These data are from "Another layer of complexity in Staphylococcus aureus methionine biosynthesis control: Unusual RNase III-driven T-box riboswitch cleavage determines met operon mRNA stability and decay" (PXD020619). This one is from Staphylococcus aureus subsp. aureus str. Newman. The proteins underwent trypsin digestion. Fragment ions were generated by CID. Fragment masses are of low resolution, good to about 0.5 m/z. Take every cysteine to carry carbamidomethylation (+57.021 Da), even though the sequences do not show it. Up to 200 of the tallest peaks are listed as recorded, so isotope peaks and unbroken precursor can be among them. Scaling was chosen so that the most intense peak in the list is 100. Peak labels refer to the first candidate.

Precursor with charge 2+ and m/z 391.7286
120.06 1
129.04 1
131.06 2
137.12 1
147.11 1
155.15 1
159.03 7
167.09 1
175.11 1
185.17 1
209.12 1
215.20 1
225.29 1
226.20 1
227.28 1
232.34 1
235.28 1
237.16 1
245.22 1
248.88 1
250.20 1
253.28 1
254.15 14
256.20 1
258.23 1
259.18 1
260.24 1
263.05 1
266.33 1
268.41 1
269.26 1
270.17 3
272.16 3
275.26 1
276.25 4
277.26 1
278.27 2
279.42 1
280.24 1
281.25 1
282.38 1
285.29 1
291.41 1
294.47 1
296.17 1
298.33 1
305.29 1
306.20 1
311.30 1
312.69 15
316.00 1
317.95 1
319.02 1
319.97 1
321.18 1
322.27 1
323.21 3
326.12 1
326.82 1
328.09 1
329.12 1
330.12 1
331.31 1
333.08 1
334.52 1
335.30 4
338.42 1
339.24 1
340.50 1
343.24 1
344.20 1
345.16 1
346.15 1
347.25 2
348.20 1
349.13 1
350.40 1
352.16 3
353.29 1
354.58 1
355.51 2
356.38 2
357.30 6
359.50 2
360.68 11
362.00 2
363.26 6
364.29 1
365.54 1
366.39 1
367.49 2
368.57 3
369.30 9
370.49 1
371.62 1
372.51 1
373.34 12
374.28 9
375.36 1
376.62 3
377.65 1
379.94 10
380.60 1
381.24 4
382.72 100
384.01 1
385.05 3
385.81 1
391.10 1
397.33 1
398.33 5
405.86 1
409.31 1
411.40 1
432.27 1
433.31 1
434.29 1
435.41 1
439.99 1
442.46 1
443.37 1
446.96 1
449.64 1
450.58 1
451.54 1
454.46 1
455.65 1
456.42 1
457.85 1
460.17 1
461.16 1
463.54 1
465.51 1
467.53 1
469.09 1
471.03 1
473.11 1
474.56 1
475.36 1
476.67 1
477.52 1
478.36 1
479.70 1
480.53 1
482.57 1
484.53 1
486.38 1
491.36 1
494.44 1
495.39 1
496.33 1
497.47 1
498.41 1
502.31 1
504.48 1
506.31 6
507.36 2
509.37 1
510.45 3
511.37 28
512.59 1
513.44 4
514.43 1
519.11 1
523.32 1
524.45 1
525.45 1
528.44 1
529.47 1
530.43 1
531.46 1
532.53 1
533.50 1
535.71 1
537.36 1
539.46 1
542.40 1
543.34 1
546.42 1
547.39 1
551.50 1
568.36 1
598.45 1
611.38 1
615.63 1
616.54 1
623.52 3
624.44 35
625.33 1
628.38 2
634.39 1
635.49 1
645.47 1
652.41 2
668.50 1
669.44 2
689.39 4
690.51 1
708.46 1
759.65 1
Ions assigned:
a2: 131.06
b2: 159.03
b3-H2O: 254.15
y2: 270.17
b3: 272.16
y5++: 312.69
a4: 357.30
y6++: 363.26
y3-NH3: 381.24
precursor-H2O++: 382.72
y3: 398.33
y4: 511.37
b5: 513.44
b5 iso1: 514.43
y5: 624.44
y5 iso1: 625.33
Likeliest peptide: GTLIQDK(+8.01)
Reliability: 99%
Next best: none
Chemical formula: C27[13C]6H59N7[15N]2O12
Precursor error: +0.2 ppm
Explained intensity: 49%
Backbone bonds with an ion: 5 of 6
Protein match: Protein DltD (dltD, A0A0H3K6Z5)
Residues: 50-56